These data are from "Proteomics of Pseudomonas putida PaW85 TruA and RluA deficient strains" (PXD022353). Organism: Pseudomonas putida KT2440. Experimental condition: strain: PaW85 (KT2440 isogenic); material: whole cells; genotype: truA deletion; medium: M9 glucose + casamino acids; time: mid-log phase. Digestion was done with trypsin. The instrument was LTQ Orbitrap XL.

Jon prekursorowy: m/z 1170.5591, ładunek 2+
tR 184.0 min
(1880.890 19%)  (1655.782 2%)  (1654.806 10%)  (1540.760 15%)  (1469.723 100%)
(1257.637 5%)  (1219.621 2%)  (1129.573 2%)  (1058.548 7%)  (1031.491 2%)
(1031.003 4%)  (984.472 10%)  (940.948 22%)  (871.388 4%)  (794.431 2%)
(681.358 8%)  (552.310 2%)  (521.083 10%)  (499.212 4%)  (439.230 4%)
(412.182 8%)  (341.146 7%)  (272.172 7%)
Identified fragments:
- y3 +TYR, 439.230
- y4 +L, 552.310
- y5 +E, 681.358
- y6 +I, 794.431
- y8 +TY, 1058.548
- y9 +A, 1129.573
- y10 +Q, 1257.637
- y12 +PD, 1469.723
- y13 +A, 1540.760
- y14 +N, 1654.806
- y16 +PE, 1880.890
- y16++, 940.948
- y17++ +S, 984.472
- b8, 871.388
- int PEN, 341.146
- int PENA, 412.182
Best match: WSVSPENAPDQATYIELTYR [0.50] / WSVSPENAPDQATYLELTYR [0.50]
Precursor neutral mass: 2339.104 Da